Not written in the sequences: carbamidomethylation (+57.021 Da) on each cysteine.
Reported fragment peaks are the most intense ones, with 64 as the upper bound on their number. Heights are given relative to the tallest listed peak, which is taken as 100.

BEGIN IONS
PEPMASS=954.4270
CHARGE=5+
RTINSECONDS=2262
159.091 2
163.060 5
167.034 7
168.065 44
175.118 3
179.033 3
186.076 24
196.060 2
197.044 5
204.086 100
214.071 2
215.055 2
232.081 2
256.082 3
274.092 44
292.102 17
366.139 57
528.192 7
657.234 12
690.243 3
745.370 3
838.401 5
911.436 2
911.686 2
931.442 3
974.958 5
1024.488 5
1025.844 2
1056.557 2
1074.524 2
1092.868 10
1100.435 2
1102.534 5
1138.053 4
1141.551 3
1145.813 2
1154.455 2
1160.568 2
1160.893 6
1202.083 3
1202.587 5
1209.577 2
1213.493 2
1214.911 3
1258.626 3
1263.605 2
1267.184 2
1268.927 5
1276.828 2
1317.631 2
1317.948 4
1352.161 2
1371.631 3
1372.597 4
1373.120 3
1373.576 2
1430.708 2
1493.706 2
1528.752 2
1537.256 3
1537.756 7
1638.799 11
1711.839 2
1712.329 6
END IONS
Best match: VN(HexNAc3Hex4Fuc1NeuAc1)GTWLQAGVVSWGEGCAQPNRPGIYTR
How sure: highly likely, 90%
PTMs: an N-glycan of composition HexNAc3Hex4Fuc1NeuAc1 on N2
Mass error: -0.6 ppm
Matched intensity: 80%
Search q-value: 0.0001
Observed mass: 4767.099 Da
Order not fixed by the main ion series: V1-N2, G3-W5, G9-V10, G14-E15, G16-T27
Peaks accounted for: imm W 159.091 | HexNAc-2H2O 168.065 | y1 175.118 | HexNAc-H2O 186.076 | HexNAc 204.086 | NeuAc-H2O 274.092 | NeuAc 292.102 | HexHexNAc 366.139 | Hex2HexNAc 528.192 | HexHexNAcNeuAc 657.234 | y13^2+ 745.370 | y15^2+ 838.401 | y16^2+ 931.442 | y17^2+ 974.958 | y18^2+ 1024.488 | y9-NH3 1056.557 | Y1^3+ 1092.868 | y20^2+ 1102.534 | y21^2+ 1138.053 | Y1+Fuc^3+ 1141.551 | Y2^3+ 1160.568 | Y2^3+ isotope 1160.893 | y22^2+ 1202.083 | y22^2+ isotope 1202.587 | y23^2+ 1258.626 | y26^2+ 1430.708 | Y0^2+ 1537.256 | Y0^2+ isotope 1537.756 | Y1^2+ 1638.799

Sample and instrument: The protease here was trypsin. Method used for fragmentation: HCD.